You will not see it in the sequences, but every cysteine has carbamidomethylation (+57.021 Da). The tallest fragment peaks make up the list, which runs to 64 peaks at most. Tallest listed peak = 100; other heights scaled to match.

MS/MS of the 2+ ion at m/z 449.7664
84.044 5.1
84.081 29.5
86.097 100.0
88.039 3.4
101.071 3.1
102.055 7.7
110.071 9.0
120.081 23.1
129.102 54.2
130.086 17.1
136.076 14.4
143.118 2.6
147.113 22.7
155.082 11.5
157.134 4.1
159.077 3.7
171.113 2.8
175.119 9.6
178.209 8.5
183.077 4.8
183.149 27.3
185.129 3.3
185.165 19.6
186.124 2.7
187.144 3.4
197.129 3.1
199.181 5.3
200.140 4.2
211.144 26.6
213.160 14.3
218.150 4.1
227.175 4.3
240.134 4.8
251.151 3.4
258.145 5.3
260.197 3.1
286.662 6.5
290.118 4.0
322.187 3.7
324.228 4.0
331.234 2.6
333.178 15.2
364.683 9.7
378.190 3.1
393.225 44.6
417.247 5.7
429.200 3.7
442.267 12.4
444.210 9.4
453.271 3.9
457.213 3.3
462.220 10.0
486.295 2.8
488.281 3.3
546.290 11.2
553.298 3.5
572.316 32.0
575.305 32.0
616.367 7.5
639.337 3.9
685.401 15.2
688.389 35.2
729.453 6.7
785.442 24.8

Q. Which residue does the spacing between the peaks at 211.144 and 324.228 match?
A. With a residue mass of 113.084, leucine or isoleucine (L/I) matches the gap of 113.084.

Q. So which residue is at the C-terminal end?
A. L/I, that is, leucine or isoleucine.

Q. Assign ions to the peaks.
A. 260.20 y2, 575.31 y5, 688.39 y6, 785.44 y7, 393.23 y7++, 211.14 b2, 324.23 b3, 639.34 b6, 442.27 y4-H2O, 183.15 a2, 429.20 int(IN[Deamidated]AE), 444.21 int(N[Deamidated]AEK), 84.04 E-H2O immonium, 84.08 K-NH3 immonium, 86.10 L/I immonium, 102.06 E immonium

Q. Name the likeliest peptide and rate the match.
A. LPIN[Deamidated]AEKI
Confidence in the match: 0.98

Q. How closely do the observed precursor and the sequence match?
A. The error is +1.2 ppm relative to the theoretical m/z of 449.7658.